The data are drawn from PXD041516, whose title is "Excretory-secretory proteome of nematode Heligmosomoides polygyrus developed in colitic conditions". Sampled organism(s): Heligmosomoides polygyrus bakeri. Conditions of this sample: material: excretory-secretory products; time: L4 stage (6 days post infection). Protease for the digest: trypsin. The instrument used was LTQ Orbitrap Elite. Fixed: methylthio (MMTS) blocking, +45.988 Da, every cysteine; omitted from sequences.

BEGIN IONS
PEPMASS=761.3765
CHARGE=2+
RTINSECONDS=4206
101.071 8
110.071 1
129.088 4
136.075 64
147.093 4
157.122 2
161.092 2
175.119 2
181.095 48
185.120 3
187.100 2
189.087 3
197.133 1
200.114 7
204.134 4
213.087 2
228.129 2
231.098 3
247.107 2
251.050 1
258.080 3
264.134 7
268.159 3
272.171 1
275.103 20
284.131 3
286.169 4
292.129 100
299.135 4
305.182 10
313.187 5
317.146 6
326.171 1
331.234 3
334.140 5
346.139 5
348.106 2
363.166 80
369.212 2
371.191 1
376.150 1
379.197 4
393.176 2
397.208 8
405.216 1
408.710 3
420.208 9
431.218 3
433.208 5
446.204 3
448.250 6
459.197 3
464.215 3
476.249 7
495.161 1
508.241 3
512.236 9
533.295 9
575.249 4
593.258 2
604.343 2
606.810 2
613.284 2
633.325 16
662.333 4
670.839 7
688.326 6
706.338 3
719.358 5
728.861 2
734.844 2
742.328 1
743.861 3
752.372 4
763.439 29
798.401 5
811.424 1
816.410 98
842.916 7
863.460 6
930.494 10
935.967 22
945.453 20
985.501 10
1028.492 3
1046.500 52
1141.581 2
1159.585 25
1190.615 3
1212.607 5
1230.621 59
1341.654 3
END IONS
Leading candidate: YQALTEPGELDTGK [very strong]
Mods: none
Chemical formula: C66H104N16O25
Mass error: +1.7 ppm
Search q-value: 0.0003
From protein: Heat shock protein 90 (HPBE_LOCUS7885, A0A183FL08)
Taxon: Heligmosomoides polygyrus
Stretches of unproven order: Y1-Q2, G13-K14
What each peak is:
101.071,imm. Q
136.075,imm. Y
204.134,y2
213.087,internal TE-H2O
231.098,internal TE
264.134,a2
275.103,b2-NH3
292.129,b2
305.182,y3
313.187,internal QAL
346.139,b3-NH3
363.166,b3
397.208,internal PGEL
408.710,y8(2+)
420.208,y4
476.249,b4
512.236,internal PGELD
533.295,y5
606.810,y12-H2O(2+)
613.284,internal PGELDT
662.333,y6
670.839,y13-H2O(2+)
688.326,b6-H2O
706.338,b6
719.358,y7
752.372,p-H2O(2+)
798.401,y8-H2O
816.410,y8
945.453,y9
1028.492,y10-H2O
1046.500,y10
1141.581,y11-H2O
1159.585,y11
1212.607,y12-H2O
1230.621,y12
1341.654,y13-NH3